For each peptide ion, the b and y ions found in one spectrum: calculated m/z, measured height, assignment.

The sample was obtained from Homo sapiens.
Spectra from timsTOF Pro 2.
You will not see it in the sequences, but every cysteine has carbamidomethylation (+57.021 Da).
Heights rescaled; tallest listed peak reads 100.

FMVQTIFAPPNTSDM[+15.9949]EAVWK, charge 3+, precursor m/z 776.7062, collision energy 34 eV
BEGIN PEAKS
279.116 ... 37 <b2>
333.192 ... 33 <y2>
432.261 ... 36 <y3>
491.221 ... 64 <y8(2+)>
503.298 ... 24 <y4>
506.243 ... 33 <b4>
541.745 ... 35 <y9(2+)>
607.291 ... 31 <b5>
695.819 ... 100 <y12(2+)>
720.375 ... 39 <b6>
731.338 ... 37 <y13(2+)>
779.376 ... 34 <y6>
804.872 ... 70 <y14(2+)>
867.443 ... 51 <b7>
894.403 ... 34 <y7>
938.480 ... 49 <b8>
981.435 ... 27 <y8>
1035.533 ... 28 <b9>
1082.482 ... 32 <y9>
1196.525 ... 20 <y10>
1293.578 ... 31 <y11>
1390.631 ... 24 <y12>
1461.668 ... 32 <y13>
1608.736 ... 27 <y14>
END PEAKS

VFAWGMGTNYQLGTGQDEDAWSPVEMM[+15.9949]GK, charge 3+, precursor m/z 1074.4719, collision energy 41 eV
BEGIN PEAKS
504.261 ... 63 <b4>
540.746 ... 100 <y9(2+)>
611.253 ... 96 <y5>
692.323 ... 46 <b6>
710.321 ... 54 <y6>
807.374 ... 96 <y7>
850.392 ... 64 <b8>
894.406 ... 69 <y8>
927.388 ... 51 <y17(2+)>
983.930 ... 96 <y18(2+)>
1080.485 ... 25 <y9>
1129.491 ... 46 <y20(2+)>
1237.036 ... 78 <y22(2+)>
1266.549 ... 47 <y11>
1368.641 ... 19 <b12>
END PEAKS

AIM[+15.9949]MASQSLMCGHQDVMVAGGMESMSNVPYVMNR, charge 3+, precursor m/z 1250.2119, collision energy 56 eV
BEGIN PEAKS
289.162 ... 50 <y2>
420.202 ... 47 <y3>
779.387 ... 55 <y6>
807.857 ... 80 <y14(2+)>
836.364 ... 61 <b8>
949.448 ... 39 <b9>
992.498 ... 18 <y8>
1039.453 ... 61 <b19(2+)>
1079.530 ... 100 <y9>
1080.489 ... 38 <b10>
1096.475 ... 85 <b21(2+)>
1270.032 ... 45 <b24(2+)>
1297.603 ... 31 <y11>
1485.624 ... 40 <b28(2+)>
1500.652 ... 45 <y27(2+)>
1615.682 ... 51 <b30(2+)>
END PEAKS

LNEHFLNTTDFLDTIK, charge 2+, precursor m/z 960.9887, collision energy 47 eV
BEGIN PEAKS
361.245 ... 30 <y3>
476.271 ... 43 <y4>
494.236 ... 100 <b4>
589.356 ... 32 <y5>
641.304 ... 43 <b5>
736.424 ... 33 <y6>
754.388 ... 33 <b6>
851.451 ... 31 <y7>
868.431 ... 30 <b7>
952.499 ... 27 <y8>
969.479 ... 23 <b8>
1053.546 ... 40 <y9>
1070.526 ... 28 <b9>
1167.589 ... 78 <y10>
1185.553 ... 46 <b10>
1280.673 ... 11 <y11>
1332.622 ... 24 <b11>
1427.742 ... 23 <y12>
1560.733 ... 27 <b13>
1661.781 ... 6 <b14>
END PEAKS

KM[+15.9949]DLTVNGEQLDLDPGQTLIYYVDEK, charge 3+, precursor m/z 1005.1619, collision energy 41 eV
BEGIN PEAKS
490.251 ... 72 <y4>
653.314 ... 29 <y5>
680.824 ... 58 <b12(2+)>
704.365 ... 41 <b6>
713.367 ... 100 <y12(2+)>
794.880 ... 48 <b14(2+)>
816.377 ... 17 <y6>
1004.472 ... 41 <b9>
1005.507 ... 57 <y17(2+)>
1042.546 ... 37 <y8>
1143.593 ... 22 <y9>
1262.617 ... 35 <b22(2+)>
1473.725 ... 17 <b13>
END PEAKS

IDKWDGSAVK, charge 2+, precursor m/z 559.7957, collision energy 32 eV
BEGIN PEAKS
461.272 ... 94 <y5>
543.293 ... 90 <b4>
576.299 ... 94 <y6>
658.320 ... 44 <b5>
762.378 ... 100 <y7>
890.473 ... 42 <y8>
1005.500 ... 89 <y9>
END PEAKS

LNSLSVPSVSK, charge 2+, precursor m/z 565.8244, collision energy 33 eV
BEGIN PEAKS
315.166 ... 94 <b3>
515.282 ... 69 <b5>
614.351 ... 66 <b6>
798.436 ... 100 <b8>
816.483 ... 97 <y8>
903.515 ... 66 <y9>
1017.557 ... 99 <y10>
END PEAKS

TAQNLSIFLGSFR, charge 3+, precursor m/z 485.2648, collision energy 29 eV
BEGIN PEAKS
322.187 ... 50 <y2>
409.219 ... 46 <y3>
415.194 ... 18 <b4>
466.241 ... 89 <y4>
528.278 ... 38 <b5>
577.322 ... 29 <y10(2+)>
579.325 ... 65 <y5>
615.310 ... 26 <b6>
641.351 ... 8 <y11(2+)>
726.393 ... 100 <y6>
728.394 ... 30 <b7>
839.477 ... 36 <y7>
875.462 ... 19 <b8>
926.509 ... 34 <y8>
END PEAKS

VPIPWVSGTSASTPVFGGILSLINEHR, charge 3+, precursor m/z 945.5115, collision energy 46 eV
BEGIN PEAKS
310.213 ... 25 <b3>
407.265 ... 53 <b4>
441.220 ... 4 <y3>
491.277 ... 26 <y8(2+)>
555.263 ... 22 <y4>
593.345 ... 60 <b5>
604.841 ... 45 <y11(2+)>
668.347 ... 27 <y5>
678.375 ... 57 <y12(2+)>
692.413 ... 28 <b6>
727.909 ... 65 <y13(2+)>
776.436 ... 60 <y14(2+)>
779.445 ... 29 <b7>
781.432 ... 41 <y6>
826.960 ... 75 <y15(2+)>
836.466 ... 33 <b8>
868.464 ... 100 <y7>
870.476 ... 46 <y16(2+)>
949.510 ... 21 <y18(2+)>
981.548 ... 41 <y8>
1000.034 ... 34 <y19(2+)>
1024.546 ... 20 <b10>
1072.061 ... 51 <y21(2+)>
1094.632 ... 26 <y9>
1095.583 ... 30 <b11>
1121.595 ... 42 <y22(2+)>
1151.653 ... 25 <y10>
1182.615 ... 31 <b12>
1208.675 ... 35 <y11>
1214.635 ... 13 <y23(2+)>
1263.161 ... 22 <y24(2+)>
1283.663 ... 46 <b13>
1319.703 ... 37 <y25(2+)>
1355.743 ... 18 <y12>
1454.811 ... 8 <y13>
1479.784 ... 22 <b15>
1551.864 ... 35 <y14>
1626.853 ... 13 <b16>
END PEAKS

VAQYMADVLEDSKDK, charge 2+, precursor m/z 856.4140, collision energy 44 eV
BEGIN PEAKS
299.171 ... 66 <b3>
462.235 ... 88 <b4>
477.267 ... 80 <y4>
592.294 ... 59 <y5>
664.312 ... 51 <b6>
721.336 ... 50 <y6>
779.339 ... 47 <b7>
834.420 ... 100 <y7>
878.408 ... 34 <b8>
933.489 ... 55 <y8>
1048.516 ... 58 <y9>
1119.553 ... 41 <y10>
1120.534 ... 57 <b10>
1250.593 ... 18 <y11>
1413.657 ... 53 <y12>
END PEAKS

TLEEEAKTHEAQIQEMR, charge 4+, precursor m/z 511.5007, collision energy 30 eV
BEGIN PEAKS
306.159 ... 45 <y2>
344.182 ... 41 <b3>
435.202 ... 93 <y3>
563.261 ... 78 <y4>
571.275 ... 66 <y9(2+)>
584.778 ... 43 <b10(2+)>
602.267 ... 37 <b5>
620.296 ... 50 <b11(2+)>
621.798 ... 100 <y10(2+)>
676.345 ... 37 <y5>
684.326 ... 46 <b12(2+)>
685.846 ... 59 <y11(2+)>
721.364 ... 74 <y12(2+)>
785.886 ... 54 <y13(2+)>
804.403 ... 15 <y6>
850.407 ... 6 <y14(2+)>
875.440 ... 47 <y7>
914.928 ... 62 <y15(2+)>
1004.483 ... 48 <y8>
1039.505 ... 48 <b9>
1141.542 ... 35 <y9>
1242.590 ... 23 <y10>
END PEAKS

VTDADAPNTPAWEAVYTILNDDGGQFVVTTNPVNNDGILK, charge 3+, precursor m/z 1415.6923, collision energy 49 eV
BEGIN PEAKS
430.302 ... 100 <y4>
502.214 ... 55 <b5>
573.251 ... 54 <b6>
659.372 ... 82 <y6>
773.415 ... 73 <y7>
784.347 ... 46 <b8>
872.484 ... 48 <y8>
885.395 ... 42 <b9>
936.994 ... 97 <y18(2+)>
969.536 ... 87 <y9>
1109.043 ... 94 <y21(2+)>
1165.585 ... 56 <y22(2+)>
1184.627 ... 49 <y11>
1222.127 ... 88 <y23(2+)>
1239.564 ... 8 <b12>
1272.651 ... 52 <y24(2+)>
1285.675 ... 46 <y12>
1354.182 ... 96 <y25(2+)>
1403.717 ... 64 <y26(2+)>
1439.235 ... 57 <y27(2+)>
1538.712 ... 21 <b15>
END PEAKS

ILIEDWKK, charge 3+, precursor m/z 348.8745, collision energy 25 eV
BEGIN PEAKS
275.208 ... 52 <y2>
461.287 ... 62 <y3>
466.266 ... 56 <y7(2+)>
576.314 ... 44 <y4>
705.357 ... 100 <y5>
818.441 ... 51 <y6>
END PEAKS

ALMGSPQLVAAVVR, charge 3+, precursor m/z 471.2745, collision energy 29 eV
BEGIN PEAKS
274.187 ... 44 <y2>
373.256 ... 49 <y3>
444.293 ... 56 <y4>
460.222 ... 37 <b5>
476.801 ... 56 <y9(2+)>
515.330 ... 97 <y5>
557.275 ... 22 <b6>
614.348 ... 49 <y12(2+)>
614.398 ... 66 <y6>
685.334 ... 32 <b7>
727.482 ... 100 <y7>
798.418 ... 33 <b8>
855.541 ... 31 <y8>
952.594 ... 17 <y9>
968.523 ... 31 <b10>
1039.560 ... 17 <b11>
1096.647 ... 19 <y11>
END PEAKS